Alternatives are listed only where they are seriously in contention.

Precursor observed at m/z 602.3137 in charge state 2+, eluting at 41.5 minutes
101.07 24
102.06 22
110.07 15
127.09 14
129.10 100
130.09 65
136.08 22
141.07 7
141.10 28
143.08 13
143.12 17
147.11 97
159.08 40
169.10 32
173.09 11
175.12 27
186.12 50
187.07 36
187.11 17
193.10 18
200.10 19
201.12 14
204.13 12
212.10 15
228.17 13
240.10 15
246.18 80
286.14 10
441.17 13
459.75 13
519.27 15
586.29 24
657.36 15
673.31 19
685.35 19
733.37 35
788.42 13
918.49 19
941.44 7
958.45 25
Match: DAVK(cam)DVASDVK (85%); other (15%)
Error: -1.2 ppm
Bond coverage: 7 of 10
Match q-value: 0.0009
Fragment ions:
- 147.11: y1
- 246.18: y2
- 519.27: y5
- 733.37: y7
- 918.49: y8
- 459.75: y8(2+)
- 187.07: b2
- 286.14: b3
- 586.29: b5
- 685.35: b6
- 958.45: b9
- 129.10: y1-H2O
- 130.09: y1-NH3
- 228.17: y2-H2O
- 159.08: a2

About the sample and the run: organism=Chlorella vulgaris. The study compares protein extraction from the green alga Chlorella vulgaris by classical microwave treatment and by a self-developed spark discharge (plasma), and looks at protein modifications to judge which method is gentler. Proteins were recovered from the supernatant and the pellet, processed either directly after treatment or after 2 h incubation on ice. Sample conditions: material: whole cells; treatment: spark discharge; extract: pellet; time: directly processed. For digestion, trypsin was used. Instrument used: Q Exactive. Fragmentation used: HCD.